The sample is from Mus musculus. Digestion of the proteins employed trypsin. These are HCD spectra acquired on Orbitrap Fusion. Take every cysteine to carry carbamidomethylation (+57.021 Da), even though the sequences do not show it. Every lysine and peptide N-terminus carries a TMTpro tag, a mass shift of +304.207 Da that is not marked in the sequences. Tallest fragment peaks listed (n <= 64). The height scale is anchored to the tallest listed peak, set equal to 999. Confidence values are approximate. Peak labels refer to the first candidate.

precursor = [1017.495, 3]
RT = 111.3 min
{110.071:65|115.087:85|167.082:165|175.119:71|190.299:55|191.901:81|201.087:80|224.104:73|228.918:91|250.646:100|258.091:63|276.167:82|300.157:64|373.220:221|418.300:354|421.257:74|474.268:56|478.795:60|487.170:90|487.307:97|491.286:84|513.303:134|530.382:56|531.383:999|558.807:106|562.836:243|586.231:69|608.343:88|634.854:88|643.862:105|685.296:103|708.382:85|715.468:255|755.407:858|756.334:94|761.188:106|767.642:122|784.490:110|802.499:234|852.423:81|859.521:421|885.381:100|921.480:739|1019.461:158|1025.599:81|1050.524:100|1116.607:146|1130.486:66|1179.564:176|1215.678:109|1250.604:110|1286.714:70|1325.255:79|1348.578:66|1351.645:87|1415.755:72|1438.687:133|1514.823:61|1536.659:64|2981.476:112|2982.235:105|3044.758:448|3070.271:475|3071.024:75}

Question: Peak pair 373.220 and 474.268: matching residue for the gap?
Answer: The residue matching the gap of 101.048 is threonine (T), residue mass 101.048.

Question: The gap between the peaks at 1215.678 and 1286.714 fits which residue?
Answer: A residue mass of 71.037, that of alanine (A), matches the observed gap of 71.036.

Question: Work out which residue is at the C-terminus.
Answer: It is arginine (R).

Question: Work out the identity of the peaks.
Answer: 175.119 = y(1) +R, 276.167 = y(2) +T, 373.220 = y(3) +P, 474.268 = y(4) +T, 755.407 = y(7) +PPS, 1019.461 = y(9) +PS(+79.97), 1348.578 = y(12) +AEE, 1536.659 = y(14) +ST, 418.300 = b(1) +L, 531.383 = b(2) +L, 715.468 = b(4) +PS, 802.499 = b(5) +S, 859.521 = b(6) +G, 1116.607 = b(8) +PC, 1215.678 = b(9) +V, 1286.714 = b(10) +A, 1415.755 = b(11) +E, 1514.823 = b(12) +V, 921.480 = y(9)-H3PO4, 1050.524 = y(10)-H3PO4, 1130.486 = y(10)-H2O, 1179.564 = y(11)-H3PO4, 1250.604 = y(12)-H3PO4, 1351.645 = y(13)-H3PO4, 1438.687 = y(14)-H3PO4, 784.490 = b(5)-H2O, 201.087 = internal-AE, 258.091 = internal-PC, 300.157 = internal-VAE, 586.231 = internal-PSSGPC

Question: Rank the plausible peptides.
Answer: LLPSSGPCVAEVSTAEEPS(+79.97)PPSTPTR, 0.99

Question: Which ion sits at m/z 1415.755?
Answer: You are looking at b(11) at m/z 1415.755, which corresponds to the first 11 residues (LLPSSGPCVAE), charge 1+.

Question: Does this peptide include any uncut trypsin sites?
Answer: There are none.